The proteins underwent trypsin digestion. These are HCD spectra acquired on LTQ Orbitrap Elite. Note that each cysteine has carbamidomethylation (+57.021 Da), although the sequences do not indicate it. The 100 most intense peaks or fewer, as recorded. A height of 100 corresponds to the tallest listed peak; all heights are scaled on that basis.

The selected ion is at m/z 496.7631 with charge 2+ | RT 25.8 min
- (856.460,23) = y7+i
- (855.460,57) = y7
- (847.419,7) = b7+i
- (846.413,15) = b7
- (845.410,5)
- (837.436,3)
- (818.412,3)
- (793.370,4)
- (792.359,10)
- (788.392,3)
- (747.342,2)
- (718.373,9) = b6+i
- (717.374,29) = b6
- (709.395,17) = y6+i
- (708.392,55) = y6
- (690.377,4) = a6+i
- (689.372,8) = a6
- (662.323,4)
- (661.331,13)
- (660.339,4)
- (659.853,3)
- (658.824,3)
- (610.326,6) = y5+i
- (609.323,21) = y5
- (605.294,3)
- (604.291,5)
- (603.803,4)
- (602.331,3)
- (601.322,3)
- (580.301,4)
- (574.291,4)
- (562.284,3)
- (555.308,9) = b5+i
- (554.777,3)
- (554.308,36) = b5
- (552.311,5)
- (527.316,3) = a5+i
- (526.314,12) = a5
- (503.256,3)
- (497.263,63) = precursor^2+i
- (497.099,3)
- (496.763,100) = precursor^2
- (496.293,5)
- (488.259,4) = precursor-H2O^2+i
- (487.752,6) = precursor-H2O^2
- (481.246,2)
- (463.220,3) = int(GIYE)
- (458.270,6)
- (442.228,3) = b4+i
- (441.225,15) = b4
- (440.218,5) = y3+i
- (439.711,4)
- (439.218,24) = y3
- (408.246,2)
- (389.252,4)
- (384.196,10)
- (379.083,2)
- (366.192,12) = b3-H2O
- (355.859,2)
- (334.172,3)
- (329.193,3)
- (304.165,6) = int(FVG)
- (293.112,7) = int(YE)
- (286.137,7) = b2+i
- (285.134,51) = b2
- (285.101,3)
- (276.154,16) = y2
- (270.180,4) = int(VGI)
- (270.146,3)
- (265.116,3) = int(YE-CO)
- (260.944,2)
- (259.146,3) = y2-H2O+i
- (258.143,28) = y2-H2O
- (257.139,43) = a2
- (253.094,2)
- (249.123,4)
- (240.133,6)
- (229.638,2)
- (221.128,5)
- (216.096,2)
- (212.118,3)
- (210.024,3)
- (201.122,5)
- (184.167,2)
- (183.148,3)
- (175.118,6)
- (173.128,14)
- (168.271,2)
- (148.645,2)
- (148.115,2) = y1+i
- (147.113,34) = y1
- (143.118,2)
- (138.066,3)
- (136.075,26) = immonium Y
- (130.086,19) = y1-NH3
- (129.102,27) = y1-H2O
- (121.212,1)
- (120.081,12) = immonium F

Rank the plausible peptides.
HFVGIYEK (almost certain)

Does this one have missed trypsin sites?
Missed sites: 0.

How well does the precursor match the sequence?
Calc. m/z 496.7636, error -1.1 ppm.

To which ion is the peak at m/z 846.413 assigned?
It is b7 at m/z 846.413: the first 7 residues (HFVGIYE), charge 1+.